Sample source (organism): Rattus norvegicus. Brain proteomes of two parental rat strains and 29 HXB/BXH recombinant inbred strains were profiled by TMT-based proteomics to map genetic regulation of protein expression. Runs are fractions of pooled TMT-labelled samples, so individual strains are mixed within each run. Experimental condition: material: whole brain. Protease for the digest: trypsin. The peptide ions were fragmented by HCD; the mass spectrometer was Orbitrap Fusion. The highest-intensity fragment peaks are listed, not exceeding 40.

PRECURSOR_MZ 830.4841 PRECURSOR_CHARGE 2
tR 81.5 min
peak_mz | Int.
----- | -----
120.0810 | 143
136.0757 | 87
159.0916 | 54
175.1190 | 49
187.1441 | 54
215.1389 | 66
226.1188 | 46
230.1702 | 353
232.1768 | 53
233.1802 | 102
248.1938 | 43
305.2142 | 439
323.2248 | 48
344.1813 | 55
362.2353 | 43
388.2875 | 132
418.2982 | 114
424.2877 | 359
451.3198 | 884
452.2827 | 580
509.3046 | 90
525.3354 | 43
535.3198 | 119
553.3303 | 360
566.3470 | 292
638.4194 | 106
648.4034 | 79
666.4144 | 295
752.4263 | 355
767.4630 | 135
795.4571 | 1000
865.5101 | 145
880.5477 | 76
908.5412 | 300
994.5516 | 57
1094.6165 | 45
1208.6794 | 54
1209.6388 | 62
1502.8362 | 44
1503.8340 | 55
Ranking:
1. [TMTpro]-FTLEIWDK[TMTpro]: 99%
Molecular formula: C67[13C]14H124N12[15N]4O20
Theoretical neutral mass: 1658.9529 Da
Error: +0.5 ppm
Cleavages seen: 7 of 7
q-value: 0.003
Measured neutral mass: 1658.954 Da
Residues whose order the peaks leave open: none
Annotation: {"120.0810": "immonium F", "159.0916": "immonium W", "187.1441": "int. TL-CO", "215.1389": "int. TL", "305.2142": "cleaved tag", "344.1813": "int. TLE", "424.2877": "a1", "451.3198": "y1", "452.2827": "b1", "525.3354": "a2", "535.3198": "b2-H2O", "553.3303": "b2", "566.3470": "y2", "638.4194": "a3", "648.4034": "b3-H2O", "666.4144": "b3", "752.4263": "y3", "767.4630": "a4", "795.4571": "b4", "865.5101": "y4", "880.5477": "a5", "908.5412": "b5", "994.5516": "y5", "1094.6165": "b6", "1208.6794": "y7", "1209.6388": "b7"}